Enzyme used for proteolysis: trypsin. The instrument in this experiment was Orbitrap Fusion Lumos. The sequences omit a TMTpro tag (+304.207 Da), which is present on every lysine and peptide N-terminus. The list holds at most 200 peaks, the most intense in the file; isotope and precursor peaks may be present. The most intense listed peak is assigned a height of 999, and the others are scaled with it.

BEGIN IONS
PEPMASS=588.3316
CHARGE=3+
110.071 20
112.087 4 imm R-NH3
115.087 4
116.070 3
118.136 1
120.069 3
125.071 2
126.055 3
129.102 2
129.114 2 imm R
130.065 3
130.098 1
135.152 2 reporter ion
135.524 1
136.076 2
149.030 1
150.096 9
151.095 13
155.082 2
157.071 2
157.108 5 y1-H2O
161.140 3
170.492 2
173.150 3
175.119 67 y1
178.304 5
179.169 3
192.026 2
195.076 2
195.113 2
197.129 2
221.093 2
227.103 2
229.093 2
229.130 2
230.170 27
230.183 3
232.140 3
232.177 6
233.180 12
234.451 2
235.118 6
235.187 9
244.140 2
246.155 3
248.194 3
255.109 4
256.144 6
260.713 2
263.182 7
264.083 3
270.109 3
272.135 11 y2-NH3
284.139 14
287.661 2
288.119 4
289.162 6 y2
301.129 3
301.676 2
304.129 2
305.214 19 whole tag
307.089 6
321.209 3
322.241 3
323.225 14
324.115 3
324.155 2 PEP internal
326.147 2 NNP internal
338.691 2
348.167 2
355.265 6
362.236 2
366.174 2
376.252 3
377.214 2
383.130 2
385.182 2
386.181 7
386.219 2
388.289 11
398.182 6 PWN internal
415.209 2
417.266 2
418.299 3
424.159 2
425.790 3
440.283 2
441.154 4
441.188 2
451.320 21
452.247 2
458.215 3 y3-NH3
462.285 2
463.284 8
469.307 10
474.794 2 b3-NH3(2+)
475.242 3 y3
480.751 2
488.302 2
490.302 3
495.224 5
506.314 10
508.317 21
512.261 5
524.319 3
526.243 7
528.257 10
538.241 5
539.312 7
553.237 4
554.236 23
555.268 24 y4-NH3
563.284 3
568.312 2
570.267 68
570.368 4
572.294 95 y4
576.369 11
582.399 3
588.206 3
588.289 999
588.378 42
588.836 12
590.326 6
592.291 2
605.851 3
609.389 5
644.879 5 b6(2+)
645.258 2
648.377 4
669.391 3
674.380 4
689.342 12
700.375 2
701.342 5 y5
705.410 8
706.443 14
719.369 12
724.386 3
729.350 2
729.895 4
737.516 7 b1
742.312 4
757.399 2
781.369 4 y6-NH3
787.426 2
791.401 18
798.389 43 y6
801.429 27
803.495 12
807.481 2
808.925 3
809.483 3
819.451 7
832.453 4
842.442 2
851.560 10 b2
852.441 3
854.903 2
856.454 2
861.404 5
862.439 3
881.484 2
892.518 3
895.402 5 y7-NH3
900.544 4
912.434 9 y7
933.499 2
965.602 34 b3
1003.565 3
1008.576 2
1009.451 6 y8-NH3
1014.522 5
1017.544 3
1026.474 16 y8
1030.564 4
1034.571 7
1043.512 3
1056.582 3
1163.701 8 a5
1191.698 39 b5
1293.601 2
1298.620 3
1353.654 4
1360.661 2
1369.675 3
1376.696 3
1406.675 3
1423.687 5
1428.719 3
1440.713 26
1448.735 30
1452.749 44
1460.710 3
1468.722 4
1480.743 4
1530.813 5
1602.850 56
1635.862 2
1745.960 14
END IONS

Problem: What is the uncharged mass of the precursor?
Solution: 1761.973 Da, from (m/z − 1.00728) × 3.

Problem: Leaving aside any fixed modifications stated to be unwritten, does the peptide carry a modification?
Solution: No, nothing to report.

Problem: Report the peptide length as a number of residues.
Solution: The peptide has 9 residues.

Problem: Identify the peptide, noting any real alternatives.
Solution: KNNPEPWNR
Estimated probability: 99%

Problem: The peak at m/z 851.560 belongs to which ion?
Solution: m/z 851.560 is assigned as b2, that is, the first 2 residues (KN), charge 1+.

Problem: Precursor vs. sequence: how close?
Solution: By calculation the m/z is 588.3330, which means an error of -2.4 ppm.